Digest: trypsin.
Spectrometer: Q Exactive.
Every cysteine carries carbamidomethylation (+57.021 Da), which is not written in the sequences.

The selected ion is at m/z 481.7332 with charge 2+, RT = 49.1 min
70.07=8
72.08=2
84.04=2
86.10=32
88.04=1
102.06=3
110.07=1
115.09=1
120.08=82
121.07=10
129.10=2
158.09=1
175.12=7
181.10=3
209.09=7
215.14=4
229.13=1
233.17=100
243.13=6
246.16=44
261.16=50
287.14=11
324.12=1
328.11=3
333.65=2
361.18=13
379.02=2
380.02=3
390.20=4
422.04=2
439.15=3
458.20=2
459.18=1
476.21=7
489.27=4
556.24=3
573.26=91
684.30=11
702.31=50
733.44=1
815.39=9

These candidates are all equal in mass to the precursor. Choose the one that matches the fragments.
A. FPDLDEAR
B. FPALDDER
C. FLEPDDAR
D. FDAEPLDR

C (FLEPDDAR). Matched b and y ions per candidate: 3 for A, 2 for B, 10 for C and 2 for D.

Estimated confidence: 0.99
Fragment annotation: imm(P) (70.07), imm(E-H2O) (84.04), imm(L/I) (86.10), imm(D) (88.04), imm(E) (102.06), imm(F) (120.08), y1-NH3 (158.09), y1 (175.12), internal LE-CO (215.14), y2-NH3 (229.13), a2 (233.17), internal LE (243.13), y2 (246.16), b2 (261.16), y5++ (287.14), internal PDD (328.11), y3 (361.18), b3 (390.20), y4-H2O (458.20), y4-NH3 (459.18), y4 (476.21), y5-NH3 (556.24), y5 (573.26), y6-H2O (684.30), y6 (702.31), y7 (815.39)